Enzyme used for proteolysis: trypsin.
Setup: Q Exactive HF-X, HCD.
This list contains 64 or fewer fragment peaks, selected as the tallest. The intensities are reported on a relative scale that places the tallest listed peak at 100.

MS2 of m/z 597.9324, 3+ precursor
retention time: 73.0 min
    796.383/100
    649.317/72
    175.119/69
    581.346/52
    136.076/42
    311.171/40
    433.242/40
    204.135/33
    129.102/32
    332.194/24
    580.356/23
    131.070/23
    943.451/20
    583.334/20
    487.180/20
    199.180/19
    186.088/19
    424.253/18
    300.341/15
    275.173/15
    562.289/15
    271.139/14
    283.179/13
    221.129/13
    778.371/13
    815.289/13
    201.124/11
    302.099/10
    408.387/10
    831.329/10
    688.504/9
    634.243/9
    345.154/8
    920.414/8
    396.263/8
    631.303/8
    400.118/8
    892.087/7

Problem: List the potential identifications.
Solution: ANDDAFNTFFSETGAGK
Probability correct: 99%
Runners-up: none close

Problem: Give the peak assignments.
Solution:
mz,ion
129.10,y1-H2O
186.09,b2
204.14,y2
275.17,y3
302.10,internal-DDA
332.19,y4
433.24,y5
487.18,b5
562.29,y6
631.30,y7-H2O
634.24,b6
649.32,y7
778.37,y8-H2O
796.38,y8
831.33,b8-H2O
943.45,y9